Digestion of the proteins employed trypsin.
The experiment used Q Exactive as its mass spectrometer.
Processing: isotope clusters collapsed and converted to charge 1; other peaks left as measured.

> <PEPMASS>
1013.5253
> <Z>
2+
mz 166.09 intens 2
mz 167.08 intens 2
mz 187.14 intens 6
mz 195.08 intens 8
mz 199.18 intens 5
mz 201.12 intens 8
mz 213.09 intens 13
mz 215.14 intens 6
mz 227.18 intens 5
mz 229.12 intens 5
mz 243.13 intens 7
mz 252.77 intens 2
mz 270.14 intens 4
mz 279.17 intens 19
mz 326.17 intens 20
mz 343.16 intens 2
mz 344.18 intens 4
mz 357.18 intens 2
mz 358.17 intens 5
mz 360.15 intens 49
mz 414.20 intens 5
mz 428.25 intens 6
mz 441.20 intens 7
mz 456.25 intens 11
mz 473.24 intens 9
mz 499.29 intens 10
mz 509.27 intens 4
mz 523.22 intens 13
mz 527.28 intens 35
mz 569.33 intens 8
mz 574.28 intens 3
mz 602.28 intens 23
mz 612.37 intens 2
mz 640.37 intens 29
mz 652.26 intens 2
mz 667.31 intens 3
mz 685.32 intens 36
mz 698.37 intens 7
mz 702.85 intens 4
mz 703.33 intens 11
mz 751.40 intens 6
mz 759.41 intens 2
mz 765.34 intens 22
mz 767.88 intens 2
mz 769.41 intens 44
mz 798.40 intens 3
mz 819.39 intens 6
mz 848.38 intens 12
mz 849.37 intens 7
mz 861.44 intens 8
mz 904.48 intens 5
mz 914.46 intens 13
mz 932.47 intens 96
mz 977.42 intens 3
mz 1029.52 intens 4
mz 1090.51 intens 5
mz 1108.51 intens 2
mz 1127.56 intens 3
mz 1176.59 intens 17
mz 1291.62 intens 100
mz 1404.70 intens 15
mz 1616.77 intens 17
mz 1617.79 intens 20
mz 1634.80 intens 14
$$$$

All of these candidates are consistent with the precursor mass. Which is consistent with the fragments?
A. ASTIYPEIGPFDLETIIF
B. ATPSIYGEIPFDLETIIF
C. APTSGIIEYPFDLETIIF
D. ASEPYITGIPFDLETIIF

C
Ion matches (b and y): 8 for A, 11 for B, 14 for C and 9 for D.

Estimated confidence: confident, 98%
Assigned peaks: b12+ at 1291.62, b9+ at 932.47, int(PFD) at 360.15, b8+ at 769.41, b6+ at 527.28, b7+ at 640.37, int(PFDLE) at 602.28, int(LET-H2O) at 326.17, b15-H2O+ M+1 at 1617.79, y2+ at 279.17, b15-H2O+ at 1616.77, b11+ at 1176.59, b13+ at 1404.70, b15+ at 1634.80, b9-H2O+ at 914.46, int(YPFD) at 523.22, int(PTSGI) at 456.25, int(PFDLET) at 703.33, a6+ at 499.29, int(PFDL) at 473.24, int(DL-CO) at 201.12, int(PTSGII) at 569.33, int(IE) at 243.13, int(TI) at 215.14, int(TI-CO) at 187.14, b8-H2O+ at 751.40, a9+ at 904.48, b5+ at 414.20, int(DL) at 229.12, int(II) at 227.18, int(II-CO) at 199.18, b10+ at 1029.52, b3+ at 270.14, b6-H2O+ at 509.27, int(LET) at 344.18, y1+ at 166.09, a7+ at 612.37, int(PTSG) at 343.16, b4+ at 357.18